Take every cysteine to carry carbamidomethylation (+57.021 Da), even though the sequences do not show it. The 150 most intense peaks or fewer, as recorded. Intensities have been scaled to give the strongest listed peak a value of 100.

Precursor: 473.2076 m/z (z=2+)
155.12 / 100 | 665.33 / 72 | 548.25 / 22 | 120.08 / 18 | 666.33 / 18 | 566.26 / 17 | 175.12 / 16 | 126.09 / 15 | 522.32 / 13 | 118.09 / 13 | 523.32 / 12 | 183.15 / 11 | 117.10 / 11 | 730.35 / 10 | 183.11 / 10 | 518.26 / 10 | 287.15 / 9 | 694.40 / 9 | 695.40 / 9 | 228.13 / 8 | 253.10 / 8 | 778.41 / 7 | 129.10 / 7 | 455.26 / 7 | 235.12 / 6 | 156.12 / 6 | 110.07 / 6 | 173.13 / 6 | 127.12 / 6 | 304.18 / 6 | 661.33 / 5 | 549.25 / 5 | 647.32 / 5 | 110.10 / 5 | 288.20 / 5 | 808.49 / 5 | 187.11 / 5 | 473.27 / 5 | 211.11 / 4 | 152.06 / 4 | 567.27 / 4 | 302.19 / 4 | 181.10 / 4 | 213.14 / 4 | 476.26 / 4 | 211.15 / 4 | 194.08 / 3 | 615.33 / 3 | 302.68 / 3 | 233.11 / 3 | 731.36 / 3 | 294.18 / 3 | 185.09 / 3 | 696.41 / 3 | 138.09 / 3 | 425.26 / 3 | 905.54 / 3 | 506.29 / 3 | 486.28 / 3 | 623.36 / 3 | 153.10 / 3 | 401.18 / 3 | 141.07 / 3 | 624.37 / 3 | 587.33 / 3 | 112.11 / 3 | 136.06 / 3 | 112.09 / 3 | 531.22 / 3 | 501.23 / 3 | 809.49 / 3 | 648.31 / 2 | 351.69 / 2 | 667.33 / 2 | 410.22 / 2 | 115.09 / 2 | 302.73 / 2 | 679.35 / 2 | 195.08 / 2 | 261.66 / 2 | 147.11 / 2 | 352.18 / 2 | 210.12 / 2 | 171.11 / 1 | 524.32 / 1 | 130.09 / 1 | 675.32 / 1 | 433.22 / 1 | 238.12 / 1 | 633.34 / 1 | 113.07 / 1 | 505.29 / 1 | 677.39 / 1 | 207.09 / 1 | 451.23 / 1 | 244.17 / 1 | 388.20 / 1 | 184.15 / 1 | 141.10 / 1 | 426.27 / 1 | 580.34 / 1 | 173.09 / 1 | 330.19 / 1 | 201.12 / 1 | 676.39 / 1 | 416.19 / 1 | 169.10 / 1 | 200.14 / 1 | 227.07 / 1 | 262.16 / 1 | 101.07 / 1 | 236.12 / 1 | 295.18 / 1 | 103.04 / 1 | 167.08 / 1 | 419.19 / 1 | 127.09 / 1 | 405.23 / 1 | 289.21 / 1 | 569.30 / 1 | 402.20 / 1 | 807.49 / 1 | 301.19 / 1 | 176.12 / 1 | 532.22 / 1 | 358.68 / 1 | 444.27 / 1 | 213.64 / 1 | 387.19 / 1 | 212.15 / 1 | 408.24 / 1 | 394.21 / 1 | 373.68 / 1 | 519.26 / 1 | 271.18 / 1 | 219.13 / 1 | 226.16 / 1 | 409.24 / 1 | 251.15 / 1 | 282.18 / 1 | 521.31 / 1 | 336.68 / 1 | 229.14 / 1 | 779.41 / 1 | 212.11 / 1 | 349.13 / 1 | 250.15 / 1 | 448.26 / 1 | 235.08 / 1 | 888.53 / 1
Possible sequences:
1. S(ph)IFREDV | 99%
Modifications: phosphorylation on S1
Intensity explained: 34%
Bonds covered: 5 of 6
Protein match: Uncharacterized protein (NCU06349, Q7S9V7)
Location: 249-255
Species: Neurospora crassa
Observed mass: 944.401 Da
Residues the ladder does not order: R4-E5
Annotated peaks:
y5+ 665.33
int FRED 548.25
immonium F 120.08
y5+ 13C 666.33
b4-H2O+ 566.26
y1+ 118.09
b6-H3PO4+ 730.35
b2-H3PO4+ 183.11
y4+ 518.26
a2+ 253.10
y6+ 778.41
int FRED 13C 549.25
y5-H2O+ 647.32
b5-H3PO4+ 615.33
y2+ 233.11
b4-H3PO4+ 486.28
int RED 401.18
immonium R-NH3 112.09
y4-NH3+ 501.23
y5-NH3+ 648.31
y5+ 13C2 667.33
int FRE 433.22
b3-H3PO4+ 330.19
y4+ 13C 519.26
y6+ 13C 779.41

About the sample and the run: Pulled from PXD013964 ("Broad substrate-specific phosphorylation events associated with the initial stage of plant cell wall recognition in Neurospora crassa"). Sample source (organism): Neurospora crassa. Mycelia lysed, reduced, alkylated, trypsin digested, C18 desalted; 200 µg peptides enriched for phosphopeptides by Fe3+-NTA IMAC; label-free LC-MS/MS on Q Exactive (HF) for global and phospho-proteome. Sample conditions: strain: FGSC 2489; genotype: wild type; medium: Vogel's salts, pre-grown on 2% sucrose; treatment: D-xylose; dose: 2 mM; time: 2 minute; extract: IMAC phosphopeptide enrichment. Protease used: trypsin.